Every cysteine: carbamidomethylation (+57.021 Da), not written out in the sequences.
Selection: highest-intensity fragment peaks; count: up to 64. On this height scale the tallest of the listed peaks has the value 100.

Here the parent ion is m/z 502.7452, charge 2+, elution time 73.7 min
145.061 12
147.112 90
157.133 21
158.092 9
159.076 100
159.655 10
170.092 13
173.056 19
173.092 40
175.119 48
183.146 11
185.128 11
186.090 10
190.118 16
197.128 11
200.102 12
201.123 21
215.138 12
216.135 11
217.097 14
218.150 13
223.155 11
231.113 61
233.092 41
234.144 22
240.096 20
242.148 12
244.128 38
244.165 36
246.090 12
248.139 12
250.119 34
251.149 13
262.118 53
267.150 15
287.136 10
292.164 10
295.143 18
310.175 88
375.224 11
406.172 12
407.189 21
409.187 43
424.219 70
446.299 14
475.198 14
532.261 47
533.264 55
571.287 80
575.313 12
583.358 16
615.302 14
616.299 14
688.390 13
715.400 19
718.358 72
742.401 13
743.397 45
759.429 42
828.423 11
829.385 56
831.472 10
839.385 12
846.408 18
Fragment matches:
- 147.112: y1
- 310.175: y2
- 424.219: y3
- 571.287: y4
- 718.358: y5
- 846.408: y6
- 159.076: b2
- 287.136: b3
- 292.164: y2-H2O
- 407.189: y3-NH3
- 829.385: y6-NH3
- 409.187: internal FFN
Peptide candidates: {"SAQFFNYK": "99%"}
Theoretical neutral mass: 1003.4763 Da
Precursor mass error: -0.5 ppm
Share of listed intensity explained: 38%
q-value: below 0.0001
Species: Homo sapiens
Stretches of unproven order: S1-A2

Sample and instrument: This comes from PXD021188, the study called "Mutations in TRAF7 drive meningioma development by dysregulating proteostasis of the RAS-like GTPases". The origin of the sample is Homo sapiens. Tryptic digests of meningeal cells; about 3 µg peptides on an Ultimate 3000 RSLCnano with in-house C18 column and 140 min gradient, coupled to a Q Exactive HF; data-dependent top-16 acquisition, positive mode, HCD. Experimental condition: material: primary meningeal cells; extract: tryptic digest, total proteome. The digest was prepared with trypsin. The spectra were recorded on Q Exactive HF.